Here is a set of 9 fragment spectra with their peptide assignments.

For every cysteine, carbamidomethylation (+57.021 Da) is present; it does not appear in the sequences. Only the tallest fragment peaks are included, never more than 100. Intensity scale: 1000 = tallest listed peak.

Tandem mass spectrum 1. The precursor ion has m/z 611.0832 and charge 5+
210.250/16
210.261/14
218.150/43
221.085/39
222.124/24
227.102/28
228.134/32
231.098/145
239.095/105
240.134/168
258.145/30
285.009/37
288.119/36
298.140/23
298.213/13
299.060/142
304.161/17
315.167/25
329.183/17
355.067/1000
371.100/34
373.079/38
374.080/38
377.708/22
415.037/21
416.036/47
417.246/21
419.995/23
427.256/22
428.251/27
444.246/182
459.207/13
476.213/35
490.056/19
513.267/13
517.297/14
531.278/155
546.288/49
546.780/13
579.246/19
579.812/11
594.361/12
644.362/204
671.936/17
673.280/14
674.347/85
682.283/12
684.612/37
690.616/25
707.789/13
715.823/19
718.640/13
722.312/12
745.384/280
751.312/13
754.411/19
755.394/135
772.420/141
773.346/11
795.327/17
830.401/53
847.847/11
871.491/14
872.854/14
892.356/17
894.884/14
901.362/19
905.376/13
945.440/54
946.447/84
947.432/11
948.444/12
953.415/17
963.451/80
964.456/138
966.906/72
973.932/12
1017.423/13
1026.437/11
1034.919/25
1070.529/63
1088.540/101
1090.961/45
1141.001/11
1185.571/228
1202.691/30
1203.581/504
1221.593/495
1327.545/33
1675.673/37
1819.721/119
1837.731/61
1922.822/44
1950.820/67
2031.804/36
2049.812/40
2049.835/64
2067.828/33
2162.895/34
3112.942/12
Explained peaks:
218.150: y2
231.098: b2
288.119: b3
329.183: y3-H2O
377.708: y7-H2O 2+
444.246: y4
513.267: y5-H2O
531.278: y5
644.362: y6
754.411: y7-H2O
755.394: y7-NH3
772.420: y7
871.491: y8
1090.961: b23 2+
2049.812: b22-H2O
2067.828: b22
2162.895: b23-H2O
Hits:
1. TEGSSSSSPSSSHESHGHGGTSIVQLSPEAK, probability 0.90
Modified residues: none; Monoisotopic mass: 3050.3813 Da; Intensity explained: 19%; Order not fixed by the main ion series: T1-E2, S4-S22, P28-E29, A30-K31

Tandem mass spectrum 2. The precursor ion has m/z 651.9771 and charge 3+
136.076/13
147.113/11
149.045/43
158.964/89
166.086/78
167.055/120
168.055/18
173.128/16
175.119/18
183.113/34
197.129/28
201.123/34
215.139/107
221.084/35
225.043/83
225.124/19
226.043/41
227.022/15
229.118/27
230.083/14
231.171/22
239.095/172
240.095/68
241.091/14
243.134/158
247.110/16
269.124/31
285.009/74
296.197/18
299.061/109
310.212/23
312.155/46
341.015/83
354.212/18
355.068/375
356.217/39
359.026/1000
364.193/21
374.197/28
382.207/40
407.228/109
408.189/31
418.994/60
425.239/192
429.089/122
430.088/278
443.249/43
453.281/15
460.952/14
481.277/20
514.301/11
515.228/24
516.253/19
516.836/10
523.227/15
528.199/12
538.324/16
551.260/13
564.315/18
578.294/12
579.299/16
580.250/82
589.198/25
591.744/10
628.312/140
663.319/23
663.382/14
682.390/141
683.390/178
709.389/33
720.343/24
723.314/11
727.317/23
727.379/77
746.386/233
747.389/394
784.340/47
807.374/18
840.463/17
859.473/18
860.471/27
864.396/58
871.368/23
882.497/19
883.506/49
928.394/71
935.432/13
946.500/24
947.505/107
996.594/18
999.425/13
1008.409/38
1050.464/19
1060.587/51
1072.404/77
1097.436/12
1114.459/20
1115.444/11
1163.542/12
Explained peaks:
175.119: y1
183.113: b2-CH4SO
247.110: b2
515.228: b5
516.253: y5-CH4SO
523.227: y4
564.315: b6-CH4SO
580.250: y5
628.312: b6
663.319: y6-CH4SO
663.382: b7-CH4SO
720.343: y14 2+
727.317: y6
727.379: b7
784.340: y7
807.374: y8-CH4SO
840.463: b8
864.396: y9-CH4SO
871.368: y8
928.394: y9
935.432: y10-CH4SO
999.425: y10
1050.464: y11-CH4SO
1097.436: y11-NH3
1114.459: y11
1163.542: y12-CH4SO
Hits:
1. VM(+15.99)PGNLVLDAGSGFGNM(+15.99)SR, probability 0.90
Modified residues: oxidation on M2 and oxidation on M17; Monoisotopic mass: 1952.9084 Da; Intensity explained: 13%; Order not fixed by the main ion series: V1-M2, P3-N5, N16-S18

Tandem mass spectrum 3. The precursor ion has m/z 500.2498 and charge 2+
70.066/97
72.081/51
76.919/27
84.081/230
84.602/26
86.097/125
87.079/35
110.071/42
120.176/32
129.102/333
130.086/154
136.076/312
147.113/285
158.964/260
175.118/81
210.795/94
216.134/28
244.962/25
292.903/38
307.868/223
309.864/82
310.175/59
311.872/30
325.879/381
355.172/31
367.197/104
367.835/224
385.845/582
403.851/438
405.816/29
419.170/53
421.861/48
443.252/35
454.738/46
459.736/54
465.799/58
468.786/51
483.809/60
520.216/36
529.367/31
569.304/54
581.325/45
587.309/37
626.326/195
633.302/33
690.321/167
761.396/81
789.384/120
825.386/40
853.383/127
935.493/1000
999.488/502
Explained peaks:
84.081: Imm-K-NH3
86.097: Imm-L/I
129.102: y1-H2O
130.086: y1-NH3
136.076: Imm-Y
147.113: y1
310.175: y2
355.172: b3-CH4SO
367.197: y3
419.170: b3
520.216: b4
569.304: b5-CH4SO
581.325: y5
626.326: b6-CH4SO
633.302: b5
690.321: b6
789.384: b7-CH4SO
825.386: y7-H2O
853.383: b7
999.488: p
Hits:
1. RM(+15.99)DTIGYK, probability 0.99
Modified residues: oxidation on M2; Monoisotopic mass: 998.4855 Da; Intensity explained: 41%; Order not fixed by the main ion series: R1-D3

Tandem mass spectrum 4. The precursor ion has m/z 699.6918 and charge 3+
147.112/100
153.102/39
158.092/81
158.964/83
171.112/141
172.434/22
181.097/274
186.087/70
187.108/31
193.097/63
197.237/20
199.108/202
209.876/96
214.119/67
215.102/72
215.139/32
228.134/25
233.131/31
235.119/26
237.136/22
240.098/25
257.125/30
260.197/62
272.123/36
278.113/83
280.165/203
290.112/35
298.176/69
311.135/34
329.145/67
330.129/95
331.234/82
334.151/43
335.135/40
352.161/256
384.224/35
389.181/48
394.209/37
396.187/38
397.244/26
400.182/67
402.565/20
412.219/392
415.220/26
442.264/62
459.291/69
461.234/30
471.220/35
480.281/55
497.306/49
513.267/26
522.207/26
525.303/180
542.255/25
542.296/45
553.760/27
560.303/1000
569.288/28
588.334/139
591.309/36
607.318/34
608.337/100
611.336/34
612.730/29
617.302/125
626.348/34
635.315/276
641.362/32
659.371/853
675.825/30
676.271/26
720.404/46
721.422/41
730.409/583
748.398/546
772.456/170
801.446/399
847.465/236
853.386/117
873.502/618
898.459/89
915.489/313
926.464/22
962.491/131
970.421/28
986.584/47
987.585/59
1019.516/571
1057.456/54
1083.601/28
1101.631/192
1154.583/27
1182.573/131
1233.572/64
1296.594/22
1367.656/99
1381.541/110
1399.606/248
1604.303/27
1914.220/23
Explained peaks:
147.112: y1
158.092: int. NA-CO
186.087: int. NA
187.108: a2
214.119: int. AAA
215.102: b2
235.119: int. HP
237.136: int. VH
257.125: int. NAA
260.197: y2
272.123: int. VDG
278.113: int. YN
311.135: int. AEQ-H2O
329.145: int. AEQ
331.234: y3
334.151: b3-H2O
335.135: int. GYN
352.161: b3
397.244: int. PSVI
400.182: int. AAEQ
442.264: y4-NH3
459.291: y4
588.334: y5
607.318: a6
611.336: int. PSVIVD
617.302: b6-H2O
635.315: b6
641.362: y6-H2O
659.371: y6
675.825: b13-NH3 2+
720.404: a7
730.409: y7
748.398: b7
801.446: y8
847.465: b8
898.459: y9-NH3
915.489: y9
962.491: b9
1019.516: b10
1154.583: a11
1182.573: b11
1233.572: y12-NH3
1367.656: b13
Hits:
1. DVHPSVIVDGYNAAAEQALK, probability 0.99
Modified residues: none; Monoisotopic mass: 2096.0538 Da; Intensity explained: 52%; Order not fixed by the main ion series: D1-V2, P4-V6

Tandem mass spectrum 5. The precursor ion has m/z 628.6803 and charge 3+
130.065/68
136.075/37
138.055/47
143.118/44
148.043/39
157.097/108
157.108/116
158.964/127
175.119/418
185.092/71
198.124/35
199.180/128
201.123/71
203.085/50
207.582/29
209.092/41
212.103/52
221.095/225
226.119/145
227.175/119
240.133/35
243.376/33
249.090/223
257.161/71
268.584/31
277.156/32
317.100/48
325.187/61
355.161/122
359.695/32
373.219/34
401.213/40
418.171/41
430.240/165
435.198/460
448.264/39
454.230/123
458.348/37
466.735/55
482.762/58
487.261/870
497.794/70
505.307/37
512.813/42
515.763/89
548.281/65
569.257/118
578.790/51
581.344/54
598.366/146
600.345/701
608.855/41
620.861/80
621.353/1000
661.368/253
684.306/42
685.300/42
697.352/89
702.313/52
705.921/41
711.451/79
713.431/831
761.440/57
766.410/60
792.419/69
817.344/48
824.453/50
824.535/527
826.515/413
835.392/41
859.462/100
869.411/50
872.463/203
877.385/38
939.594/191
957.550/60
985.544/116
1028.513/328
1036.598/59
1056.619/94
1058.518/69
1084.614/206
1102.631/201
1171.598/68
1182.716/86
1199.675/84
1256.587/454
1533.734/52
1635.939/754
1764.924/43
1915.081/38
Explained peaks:
157.108: y1-H2O
175.119: y1
185.092: b2-CH4SO
198.124: int. PQ-CO
199.180: int. II-CO
212.103: int. GGP
221.095: a2
226.119: int. PQ
227.175: int. II
249.090: b2
325.187: int. IGGP
355.161: int. PQE
373.219: y3
430.240: y4
454.230: int. PQEV
487.261: y5
569.257: int. PQEVD
600.345: y6
684.306: b6-H2O
697.352: int. PQEVDK
702.313: b6
705.921: y13 2+
713.431: y7
761.440: y14-NH3 2+
817.344: b7
826.515: y8
939.594: y9
1058.518: b9
1171.598: b10
1182.716: y11
1635.939: y15
Hits:
1. M(+15.99)TPQEVDKIILIGGPTR, probability 0.99
Modified residues: oxidation on M1; Monoisotopic mass: 1883.0186 Da; Intensity explained: 49%; Order not fixed by the main ion series: M1-T2, P3-Q4, E5-V6, P15-T16

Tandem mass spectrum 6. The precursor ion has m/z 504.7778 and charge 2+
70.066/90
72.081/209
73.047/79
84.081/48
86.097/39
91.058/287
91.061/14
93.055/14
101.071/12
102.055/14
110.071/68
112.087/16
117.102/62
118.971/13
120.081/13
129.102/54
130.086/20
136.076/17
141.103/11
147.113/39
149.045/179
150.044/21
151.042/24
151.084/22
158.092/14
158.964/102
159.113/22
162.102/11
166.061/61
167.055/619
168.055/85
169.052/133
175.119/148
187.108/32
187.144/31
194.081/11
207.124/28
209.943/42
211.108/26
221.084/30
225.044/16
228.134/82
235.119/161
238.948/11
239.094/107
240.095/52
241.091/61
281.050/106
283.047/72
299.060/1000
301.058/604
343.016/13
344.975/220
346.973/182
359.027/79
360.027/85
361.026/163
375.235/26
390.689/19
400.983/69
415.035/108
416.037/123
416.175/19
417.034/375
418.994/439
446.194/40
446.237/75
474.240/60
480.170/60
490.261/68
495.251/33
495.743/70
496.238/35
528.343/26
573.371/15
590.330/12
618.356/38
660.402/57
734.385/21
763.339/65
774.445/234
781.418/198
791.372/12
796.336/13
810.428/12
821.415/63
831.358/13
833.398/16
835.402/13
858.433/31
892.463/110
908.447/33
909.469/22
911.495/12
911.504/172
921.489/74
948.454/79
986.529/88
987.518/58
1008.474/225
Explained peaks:
72.081: Imm-V
84.081: Imm-K-NH3
86.097: Imm-L/I
101.071: Imm-Q
112.087: Imm-R-NH3
136.076: Imm-Y
158.092: y1-NH3
175.119: y1
211.108: b2-NH3
228.134: b2
375.235: y3
446.237: y7-H2O 2+
490.261: y4
618.356: y5
781.418: y6
Hits:
1. VQYKDSLR, probability 0.90
Modified residues: none; Monoisotopic mass: 1007.5400 Da; Intensity explained: 11%; Order not fixed by the main ion series: V1-Q2, S6-L7

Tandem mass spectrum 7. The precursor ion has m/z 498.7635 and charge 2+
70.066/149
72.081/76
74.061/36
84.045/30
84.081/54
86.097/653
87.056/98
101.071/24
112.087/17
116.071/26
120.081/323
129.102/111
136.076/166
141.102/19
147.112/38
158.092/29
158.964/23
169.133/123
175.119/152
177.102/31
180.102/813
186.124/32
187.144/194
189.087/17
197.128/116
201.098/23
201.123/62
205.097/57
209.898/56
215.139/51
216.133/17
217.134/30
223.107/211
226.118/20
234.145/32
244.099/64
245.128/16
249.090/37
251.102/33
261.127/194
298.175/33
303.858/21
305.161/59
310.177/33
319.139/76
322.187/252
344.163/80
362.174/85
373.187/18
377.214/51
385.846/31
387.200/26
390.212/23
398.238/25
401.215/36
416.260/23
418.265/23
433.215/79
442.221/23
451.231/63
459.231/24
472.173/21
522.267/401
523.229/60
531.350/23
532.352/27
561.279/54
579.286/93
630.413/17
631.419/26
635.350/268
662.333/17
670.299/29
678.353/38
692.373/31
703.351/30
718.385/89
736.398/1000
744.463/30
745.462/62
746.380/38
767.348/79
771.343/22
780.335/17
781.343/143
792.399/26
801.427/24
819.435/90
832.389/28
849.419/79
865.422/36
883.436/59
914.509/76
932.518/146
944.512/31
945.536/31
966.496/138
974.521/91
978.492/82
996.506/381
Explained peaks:
74.061: Imm-T
84.045: Imm-E-H2O
86.097: Imm-L/I
112.087: Imm-R-NH3
120.081: Imm-F
158.092: y1-NH3
175.119: y1
187.144: int. TI-CO
197.128: b2-CH4SO
215.139: int. TI
249.090: int. M(+15.99)T
261.127: b2
298.175: b3-CH4SO
305.161: y2-NH3
322.187: y2
344.163: b3-H2O
362.174: b3
433.215: y3-H2O
442.221: y7 2+
451.231: y3
522.267: y4
635.350: y5
718.385: y6-H2O
736.398: y6
819.435: y7-CH4SO
865.422: y7-H2O
883.436: y7
Hits:
1. LM(+15.99)TIAEFR, probability 0.99
Modified residues: oxidation on M2; Monoisotopic mass: 995.5110 Da; Intensity explained: 48%; Order not fixed by the main ion series: none

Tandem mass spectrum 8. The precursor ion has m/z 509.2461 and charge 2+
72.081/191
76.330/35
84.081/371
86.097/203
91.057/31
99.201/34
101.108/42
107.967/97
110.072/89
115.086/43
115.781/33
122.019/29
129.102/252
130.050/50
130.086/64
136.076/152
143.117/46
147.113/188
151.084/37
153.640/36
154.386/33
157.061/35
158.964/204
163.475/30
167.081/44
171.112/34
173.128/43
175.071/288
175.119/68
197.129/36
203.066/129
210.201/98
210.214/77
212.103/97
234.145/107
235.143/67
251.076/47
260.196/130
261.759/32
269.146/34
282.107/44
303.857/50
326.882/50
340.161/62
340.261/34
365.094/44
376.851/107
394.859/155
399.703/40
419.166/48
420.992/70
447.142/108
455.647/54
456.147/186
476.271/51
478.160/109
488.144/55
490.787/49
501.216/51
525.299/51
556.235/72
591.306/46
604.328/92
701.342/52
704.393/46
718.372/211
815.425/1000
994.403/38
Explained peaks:
84.081: Imm-K-NH3
86.097: Imm-L/I
101.108: Imm-K
129.102: y1-H2O
130.086: y1-NH3
147.113: y1
175.071: a2
203.066: b2
260.196: y2
282.107: b3-H2O
340.161: int. PNQ
399.703: y7-NH3 2+
476.271: y4
556.235: int. PNQSE
604.328: y5
701.342: y6-NH3
718.372: y6
815.425: y7
Hits:
1. DSPNQSEIK, probability 0.99
Modified residues: none; Monoisotopic mass: 1016.4775 Da; Intensity explained: 50%; Order not fixed by the main ion series: D1-S2, S6-E7

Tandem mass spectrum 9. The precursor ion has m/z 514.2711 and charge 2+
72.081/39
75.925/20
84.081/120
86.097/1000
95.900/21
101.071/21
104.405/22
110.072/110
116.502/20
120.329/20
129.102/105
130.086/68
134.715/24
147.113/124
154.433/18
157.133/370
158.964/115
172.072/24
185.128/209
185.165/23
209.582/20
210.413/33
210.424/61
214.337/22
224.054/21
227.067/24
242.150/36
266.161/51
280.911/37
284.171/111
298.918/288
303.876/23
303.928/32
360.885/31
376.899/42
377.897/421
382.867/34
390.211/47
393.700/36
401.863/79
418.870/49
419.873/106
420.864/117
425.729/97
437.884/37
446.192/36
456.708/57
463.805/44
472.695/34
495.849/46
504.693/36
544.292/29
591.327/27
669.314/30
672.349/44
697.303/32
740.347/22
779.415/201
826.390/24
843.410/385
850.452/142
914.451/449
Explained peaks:
84.081: Imm-K-NH3
86.097: Imm-L/I
101.071: Imm-Q
110.072: Imm-H
129.102: y1-H2O
130.086: y1-NH3
147.113: y1
157.133: a2
172.072: int. GN
185.128: b2
242.150: b3
266.161: y2-H2O
284.171: y2
393.700: y6 2+
544.292: y4
672.349: y5
779.415: y7-CH4SO
826.390: y7-NH3
843.410: y7
850.452: y8-CH4SO
914.451: y8
Hits:
1. IAGNQM(+15.99)LHK, probability 0.99
Modified residues: oxidation on M6; Monoisotopic mass: 1026.5280 Da; Intensity explained: 61%; Order not fixed by the main ion series: M6-L7

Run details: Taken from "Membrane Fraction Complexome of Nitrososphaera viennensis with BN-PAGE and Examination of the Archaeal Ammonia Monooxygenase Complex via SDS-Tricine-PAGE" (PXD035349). organism=Nitrososphaera viennensis EN76. The protein sample was treated with trypsin for digestion. Acquired on Q Exactive HF. Processing: isotope clusters collapsed and converted to charge 1; other peaks left as measured.